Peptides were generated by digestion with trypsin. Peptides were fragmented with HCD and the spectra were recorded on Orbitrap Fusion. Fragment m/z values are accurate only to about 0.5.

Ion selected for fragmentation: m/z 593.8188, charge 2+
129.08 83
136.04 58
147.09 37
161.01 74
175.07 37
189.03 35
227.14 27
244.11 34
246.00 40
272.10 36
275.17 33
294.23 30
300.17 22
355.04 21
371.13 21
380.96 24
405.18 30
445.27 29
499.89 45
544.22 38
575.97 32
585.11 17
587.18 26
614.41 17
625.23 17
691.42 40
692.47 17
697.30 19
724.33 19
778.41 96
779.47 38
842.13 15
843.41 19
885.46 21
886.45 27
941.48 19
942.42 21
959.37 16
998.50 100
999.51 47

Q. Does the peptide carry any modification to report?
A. No reportable modification.

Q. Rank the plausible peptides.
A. GMGYSFVAVKK 0.99

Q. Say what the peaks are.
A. y1 147.09; y2 275.17; y4 445.27; y5 544.22; y6 691.42; y7 778.41; y8 941.48; y9 998.50; y9^2+ 499.89; b2 189.03; b3 246.00; y1-18 129.08; b6-18 625.23; b7-18 724.33; a2 161.01; immonium Y 136.04; y6 13C 692.47; y7 13C 779.47; y9 13C 999.51

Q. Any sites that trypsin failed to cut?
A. 1; cleavage was missed after K10.

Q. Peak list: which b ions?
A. b2 and b3.

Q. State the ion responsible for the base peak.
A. m/z 998.50 = y9; the last 9 residues (GYSFVAVKK), charge 1+.